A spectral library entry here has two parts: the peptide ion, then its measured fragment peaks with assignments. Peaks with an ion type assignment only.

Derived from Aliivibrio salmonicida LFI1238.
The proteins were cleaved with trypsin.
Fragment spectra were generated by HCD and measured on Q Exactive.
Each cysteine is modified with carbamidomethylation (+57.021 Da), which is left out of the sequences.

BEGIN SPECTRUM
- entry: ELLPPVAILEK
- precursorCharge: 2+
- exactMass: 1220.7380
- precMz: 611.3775
# m/z	INTENSITY	annotation
86.097	1.00	imm(L/I)
102.055	0.07	a1
129.102	0.13	y1-H2O
130.086	0.08	y1-NH3
143.118	0.05	internal VA-CO
147.113	0.15	y1
157.134	0.03	internal AI-CO
169.133	0.05	internal PV-CO
171.113	0.02	internal VA
183.149	0.07	internal LP-CO
185.128	0.02	internal AI
195.113	0.02	internal PP
197.128	0.16	internal PV
211.144	0.05	internal LP
215.139	0.70	a2
225.123	0.13	b2-H2O
243.134	0.61	b2
258.145	0.04	y2-H2O
268.165	0.06	internal PVA
276.155	0.03	y2
294.181	0.07	internal PPV
338.207	0.03	b3-H2O
356.218	0.02	b3
365.218	0.10	internal PPVA
381.250	0.04	internal PVAI
385.244	0.15	y7 2+
389.239	0.04	y3
433.771	0.57	y8 2+
478.302	0.12	internal PPVAI
494.333	0.02	internal PVAIL
502.323	0.03	y4
573.360	0.07	y5
591.386	0.08	internal PPVAIL
672.429	0.03	y6
720.428	0.07	b7
769.481	0.23	y7
866.534	0.37	y8
979.620	0.02	y9
END SPECTRUM
Confidence: almost certain

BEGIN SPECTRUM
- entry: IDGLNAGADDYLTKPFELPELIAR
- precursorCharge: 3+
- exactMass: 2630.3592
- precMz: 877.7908
# m/z	INTENSITY	annotation
186.087	0.04	internal NA
201.123	0.08	a2
229.118	0.15	b2
230.150	0.09	internal TK
246.156	0.03	y2
258.145	0.03	a3
268.129	0.03	b3-H2O
285.155	0.04	internal GLN
286.139	0.36	b3
340.186	0.03	internal ELP
359.119	0.03	internal GADD
374.171	0.05	internal PFE
394.123	0.03	internal DDY
400.182	0.04	internal DGLN
472.324	0.06	y4
496.239	0.04	b5-NH3
656.884	0.04	y11 2+
698.419	0.20	y6
811.503	0.10	y7
845.482	0.03	y14 2+
940.547	0.05	y8
1024.538	0.12	y18 2+
1060.056	0.07	y19 2+
1087.612	0.05	y9
1117.078	0.08	y20 2+
1184.666	1.00	y10
1259.645	0.03	y23 2+
1312.763	0.10	y11
1413.811	0.13	y12
1526.894	0.05	y13
END SPECTRUM
Confidence: almost certain

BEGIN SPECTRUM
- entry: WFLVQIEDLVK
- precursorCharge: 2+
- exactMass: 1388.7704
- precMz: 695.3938
# m/z	INTENSITY	annotation
101.071	0.14	imm(Q)
102.055	0.07	imm(E)
120.081	0.84	imm(F)
129.102	0.18	y1-H2O
130.086	0.14	y1-NH3
147.113	0.28	y1
159.092	0.74	imm(W)
185.165	0.16	internal LV-CO
201.123	0.16	internal DL-CO
213.160	0.09	internal LV
228.134	0.15	internal VQ
229.118	0.08	internal DL
233.165	0.08	internal FL-CO
242.150	0.07	internal QI
245.077	0.06	internal ED
246.181	0.11	y2
261.159	0.09	internal FL
306.160	1.00	a2
334.155	0.73	b2
341.218	0.16	internal LVQ
358.161	0.11	internal IED
359.265	0.10	y3
447.239	0.20	b3
474.292	0.12	y4
486.220	0.09	internal QIED
603.336	0.13	y5
716.419	0.17	y6
826.468	0.07	y7-H2O
827.455	0.13	y7-NH3
844.477	0.16	y7
943.546	0.27	y8
1056.630	0.22	y9
END SPECTRUM
Confidence: almost certain

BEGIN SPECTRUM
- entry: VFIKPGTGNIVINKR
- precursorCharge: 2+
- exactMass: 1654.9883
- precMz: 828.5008
# m/z	INTENSITY	annotation
120.081	0.07	imm(F)
175.119	0.07	y1
219.149	0.26	a2
233.165	0.02	internal FI-CO
242.186	0.23	internal IK
247.144	0.67	b2
261.160	0.01	internal FI
303.214	0.01	y2
360.228	0.07	b3
389.256	0.01	internal FIK
417.256	0.02	y3
427.193	0.01	internal PGTGN
530.341	0.03	y4
540.278	0.02	internal PGTGNI
575.839	0.01	y11-H2O 2+
576.333	0.02	y11-NH3 2+
584.843	0.14	y11 2+
629.409	0.03	y5
639.885	0.02	y12-H2O 2+
640.386	0.02	y12-H2O 2+ isotope
648.891	0.16	y12 2+
705.433	0.02	y13 2+
742.492	0.01	y6
819.992	0.02	p-NH3 2+
913.557	0.05	y8
1014.604	0.02	y9
1071.627	0.07	y10
1150.672	0.02	y11-H2O
1151.656	0.06	y11-NH3
1168.679	1.00	y11
1296.776	0.06	y12
1409.861	0.02	y13
END SPECTRUM
Confidence: almost certain

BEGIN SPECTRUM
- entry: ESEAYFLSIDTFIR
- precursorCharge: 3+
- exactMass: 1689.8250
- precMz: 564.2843
# m/z	INTENSITY	annotation
120.081	1.00	imm(F)
136.076	0.49	imm(Y)
173.128	0.31	internal LS-CO
175.119	0.47	y1
183.113	0.11	internal LS-H2O
189.087	0.08	a2
199.071	0.13	b2-H2O
201.087	0.14	internal EA
201.123	0.26	internal LS
207.112	0.10	internal AY-CO
217.082	0.13	b2
229.118	0.12	internal ID
235.108	0.13	internal AY
271.176	0.08	y2-NH3
283.144	0.11	internal YF-CO
288.119	0.08	internal SEA
288.203	0.14	y2
311.139	0.09	internal YF
328.114	0.20	b3-H2O
399.151	0.24	b4-H2O
536.319	0.45	y4
562.215	0.09	b5-H2O
651.345	0.57	y5
764.428	0.15	y6
851.461	0.37	y7
END SPECTRUM
Confidence: almost certain